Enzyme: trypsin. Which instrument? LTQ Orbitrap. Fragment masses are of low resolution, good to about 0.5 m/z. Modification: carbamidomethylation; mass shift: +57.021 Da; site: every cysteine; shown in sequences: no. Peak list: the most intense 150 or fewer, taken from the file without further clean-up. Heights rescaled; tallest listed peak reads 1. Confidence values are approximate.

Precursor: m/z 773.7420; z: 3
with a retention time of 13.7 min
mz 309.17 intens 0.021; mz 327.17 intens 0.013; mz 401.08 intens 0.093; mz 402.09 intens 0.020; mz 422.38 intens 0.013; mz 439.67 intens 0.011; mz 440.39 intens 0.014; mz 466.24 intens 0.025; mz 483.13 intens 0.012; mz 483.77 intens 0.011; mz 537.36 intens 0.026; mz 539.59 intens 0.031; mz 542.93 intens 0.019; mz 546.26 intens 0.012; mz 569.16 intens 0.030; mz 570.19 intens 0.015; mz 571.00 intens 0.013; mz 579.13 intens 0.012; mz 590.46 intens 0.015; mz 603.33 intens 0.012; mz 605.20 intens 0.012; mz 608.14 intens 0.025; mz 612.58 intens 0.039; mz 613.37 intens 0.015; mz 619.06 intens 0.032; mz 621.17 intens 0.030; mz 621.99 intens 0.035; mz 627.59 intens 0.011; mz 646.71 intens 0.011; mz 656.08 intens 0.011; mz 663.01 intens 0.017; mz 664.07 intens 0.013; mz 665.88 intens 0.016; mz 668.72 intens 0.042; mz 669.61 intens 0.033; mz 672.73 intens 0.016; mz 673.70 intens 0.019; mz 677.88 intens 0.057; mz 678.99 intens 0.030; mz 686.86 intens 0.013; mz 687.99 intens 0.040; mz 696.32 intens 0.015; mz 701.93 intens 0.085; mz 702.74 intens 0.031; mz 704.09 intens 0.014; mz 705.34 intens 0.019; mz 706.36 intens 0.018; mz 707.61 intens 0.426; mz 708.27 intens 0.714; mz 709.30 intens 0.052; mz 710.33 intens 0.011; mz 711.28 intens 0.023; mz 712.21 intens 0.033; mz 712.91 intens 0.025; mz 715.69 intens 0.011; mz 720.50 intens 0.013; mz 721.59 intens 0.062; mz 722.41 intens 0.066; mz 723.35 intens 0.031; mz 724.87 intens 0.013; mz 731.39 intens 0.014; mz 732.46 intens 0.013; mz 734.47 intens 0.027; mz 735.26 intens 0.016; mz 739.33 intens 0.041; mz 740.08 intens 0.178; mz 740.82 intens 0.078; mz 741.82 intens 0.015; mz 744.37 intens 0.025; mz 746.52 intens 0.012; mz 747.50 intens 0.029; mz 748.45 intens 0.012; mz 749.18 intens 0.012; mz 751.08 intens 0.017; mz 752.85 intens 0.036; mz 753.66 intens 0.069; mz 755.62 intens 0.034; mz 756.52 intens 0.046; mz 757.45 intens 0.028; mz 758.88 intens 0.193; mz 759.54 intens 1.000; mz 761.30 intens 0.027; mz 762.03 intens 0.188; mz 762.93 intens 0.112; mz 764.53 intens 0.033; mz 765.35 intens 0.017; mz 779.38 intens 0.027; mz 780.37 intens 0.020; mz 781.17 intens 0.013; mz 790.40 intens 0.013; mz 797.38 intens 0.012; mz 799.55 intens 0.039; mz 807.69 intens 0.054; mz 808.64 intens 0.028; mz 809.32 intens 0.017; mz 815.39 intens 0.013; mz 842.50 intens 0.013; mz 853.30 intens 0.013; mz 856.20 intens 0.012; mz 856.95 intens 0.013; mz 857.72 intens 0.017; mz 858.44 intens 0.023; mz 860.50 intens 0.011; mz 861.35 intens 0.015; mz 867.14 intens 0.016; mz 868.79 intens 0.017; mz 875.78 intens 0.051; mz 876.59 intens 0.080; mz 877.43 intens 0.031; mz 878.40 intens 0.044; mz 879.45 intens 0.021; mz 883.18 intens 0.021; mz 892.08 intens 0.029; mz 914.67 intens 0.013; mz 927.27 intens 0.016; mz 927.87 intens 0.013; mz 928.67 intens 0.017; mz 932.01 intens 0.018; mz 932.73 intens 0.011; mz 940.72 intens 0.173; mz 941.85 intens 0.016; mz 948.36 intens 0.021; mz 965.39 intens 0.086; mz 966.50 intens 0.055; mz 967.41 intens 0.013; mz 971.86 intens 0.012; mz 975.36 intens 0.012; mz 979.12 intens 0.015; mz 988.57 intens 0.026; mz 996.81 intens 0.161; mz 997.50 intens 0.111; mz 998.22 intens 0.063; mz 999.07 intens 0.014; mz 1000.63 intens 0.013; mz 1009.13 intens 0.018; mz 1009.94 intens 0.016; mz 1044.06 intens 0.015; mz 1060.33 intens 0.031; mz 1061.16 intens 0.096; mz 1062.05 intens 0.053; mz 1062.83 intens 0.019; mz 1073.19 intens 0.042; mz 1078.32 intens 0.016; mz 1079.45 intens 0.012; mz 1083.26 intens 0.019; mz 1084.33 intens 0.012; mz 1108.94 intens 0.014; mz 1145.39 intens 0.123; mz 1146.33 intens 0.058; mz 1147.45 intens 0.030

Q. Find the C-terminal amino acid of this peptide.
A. R = arginine.

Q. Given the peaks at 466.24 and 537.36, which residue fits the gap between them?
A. The residue mass of alanine (A) is 71.04, which matches the gap of 71.12.

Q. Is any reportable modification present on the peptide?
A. None.

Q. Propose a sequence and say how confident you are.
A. TPKLEHFTEGTLSVGNAAYKR (confident, 99%)

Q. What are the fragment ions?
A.
b3-H2O: 309.17
y3: 466.24
y4: 537.36
y19-H2O 3+: 701.93
y19 3+: 707.61
y6: 722.41
y6 isotope: 723.35
y20 3+: 740.08
b14-H2O 2+: 762.03
y7: 779.38
y8: 878.40
y8 isotope: 879.45
y17 2+: 940.72
y9: 965.39
y9 isotope: 966.50
y18 2+: 996.81
y19 2+: 1061.16

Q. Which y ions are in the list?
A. y3, y4, y6, y7, y8, y9, y17, y18, y19 and y20.

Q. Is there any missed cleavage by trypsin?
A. After K3 and K20; 2 in total.

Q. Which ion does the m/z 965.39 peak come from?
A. The m/z 965.39 peak is y9, meaning the last 9 residues (SVGNAAYKR), charge 1+.

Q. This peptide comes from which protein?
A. TonB-dependent receptor BfrD (bfrD, A0ABM9IQM6, Ralstonia pickettii), residues 176 to 196; it is shared, with other genes numbering 3.